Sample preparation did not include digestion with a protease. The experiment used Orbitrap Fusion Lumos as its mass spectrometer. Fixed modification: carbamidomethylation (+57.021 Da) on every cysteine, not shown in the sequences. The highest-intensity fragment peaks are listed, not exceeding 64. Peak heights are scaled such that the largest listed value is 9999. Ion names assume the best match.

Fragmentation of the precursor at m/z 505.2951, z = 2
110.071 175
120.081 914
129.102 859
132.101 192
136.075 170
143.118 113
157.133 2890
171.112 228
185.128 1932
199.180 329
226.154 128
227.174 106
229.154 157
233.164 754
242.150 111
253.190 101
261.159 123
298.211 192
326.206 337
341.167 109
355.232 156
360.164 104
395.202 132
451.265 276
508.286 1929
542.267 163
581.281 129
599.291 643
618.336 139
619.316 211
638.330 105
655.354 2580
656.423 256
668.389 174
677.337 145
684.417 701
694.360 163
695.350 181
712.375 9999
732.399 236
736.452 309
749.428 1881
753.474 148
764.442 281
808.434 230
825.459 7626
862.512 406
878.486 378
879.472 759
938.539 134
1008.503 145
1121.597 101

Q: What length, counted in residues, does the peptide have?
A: Its length is 9 residues.

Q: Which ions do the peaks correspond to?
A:
- y1, 132.101
- y3, 451.265
- y4, 508.286
- y5, 655.354
- y6, 712.375
- y7, 825.459
- y8, 938.539
- b2, 185.128
- b3, 298.211
- b4, 355.232
- b8, 878.486
- y5-NH3, 638.330
- y6-NH3, 695.350
- y7-NH3, 808.434
- a2, 157.133
- int. LG-CO, 143.118
- int. LG, 171.112
- int. LL-CO, 199.180
- int. LL, 227.174
- imm(F), 120.081
- imm(Y), 136.075

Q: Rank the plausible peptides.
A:
* ALLGFGYRL (0.99)

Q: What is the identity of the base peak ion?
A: m/z 712.375 represents y6, namely the last 6 residues (GFGYRL), charge 1+.